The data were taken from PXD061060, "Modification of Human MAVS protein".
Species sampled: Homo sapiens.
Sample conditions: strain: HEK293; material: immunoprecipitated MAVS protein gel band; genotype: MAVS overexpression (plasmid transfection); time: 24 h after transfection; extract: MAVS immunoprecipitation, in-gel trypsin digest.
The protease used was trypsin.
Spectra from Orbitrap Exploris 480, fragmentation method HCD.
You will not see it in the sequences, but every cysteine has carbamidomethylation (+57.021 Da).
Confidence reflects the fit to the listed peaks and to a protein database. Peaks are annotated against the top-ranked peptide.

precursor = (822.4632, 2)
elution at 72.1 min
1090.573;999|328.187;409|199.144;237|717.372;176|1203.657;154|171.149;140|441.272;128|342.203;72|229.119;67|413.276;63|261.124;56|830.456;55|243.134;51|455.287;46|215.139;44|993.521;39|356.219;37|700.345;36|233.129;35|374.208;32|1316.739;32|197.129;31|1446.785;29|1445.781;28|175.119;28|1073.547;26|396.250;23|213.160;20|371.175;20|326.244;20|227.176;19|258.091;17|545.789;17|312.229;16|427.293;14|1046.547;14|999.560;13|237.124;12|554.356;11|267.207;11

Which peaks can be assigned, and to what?
171.149: a2+
175.119: y1+
197.129: LT-H2O internal
199.144: b2+
215.139: LT internal
227.176: IL internal
229.119: VE internal
233.129: PY-CO internal
243.134: EI internal
258.091: PC internal
261.124: PY internal
328.187: b3+
342.203: VEI internal
356.219: EIL internal
371.175: LPC internal
374.208: LPY internal
413.276: a4+
441.272: b4+
455.287: VEIL internal
545.789: y9++
554.356: b5+
700.345: y6-NH3+
717.372: y6+
830.456: y7+
993.521: y8+
1073.547: y9-NH3+
1090.573: y9+
1203.657: y10+
1316.739: y11+
1445.781: y12+
1446.785: y12+ M+1

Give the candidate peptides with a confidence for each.
1. VVEILPYLPCLTAR - 0.99